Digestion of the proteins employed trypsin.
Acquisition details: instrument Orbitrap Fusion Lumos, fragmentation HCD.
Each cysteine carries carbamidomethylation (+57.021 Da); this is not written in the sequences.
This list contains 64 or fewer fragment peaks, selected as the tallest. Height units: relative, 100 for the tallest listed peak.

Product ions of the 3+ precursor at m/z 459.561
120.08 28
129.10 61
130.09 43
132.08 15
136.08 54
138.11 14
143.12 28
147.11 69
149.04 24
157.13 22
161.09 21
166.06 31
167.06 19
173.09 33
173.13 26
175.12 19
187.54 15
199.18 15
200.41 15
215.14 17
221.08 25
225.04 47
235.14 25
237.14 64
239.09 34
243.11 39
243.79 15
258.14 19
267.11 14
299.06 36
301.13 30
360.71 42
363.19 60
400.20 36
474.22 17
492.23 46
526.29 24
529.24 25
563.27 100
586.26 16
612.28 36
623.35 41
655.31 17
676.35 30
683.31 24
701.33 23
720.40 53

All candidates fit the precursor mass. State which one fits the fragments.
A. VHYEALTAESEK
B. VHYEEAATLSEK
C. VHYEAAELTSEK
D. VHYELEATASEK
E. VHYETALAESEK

Answer: E
The counts of b and y ions that match are 7 for A, 5 for B, 5 for C, 5 for D and 9 for E.

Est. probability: 0.99
Assignments: 563.27 is y5 | 147.11 is y1 | 237.14 is b2 | 129.10 is y1-H2O | 363.19 is y3 | 136.08 is imm Y | 492.23 is y4 | 130.09 is y1-NH3 | 612.28 is b5-H2O | 400.20 is b3 | 173.09 is y3-H2O++ | 676.35 is y6 | 301.13 is int(HY) | 529.24 is b4 | 683.31 is b6-H2O | 701.33 is b6 | 258.14 is y2-H2O | 474.22 is y4-H2O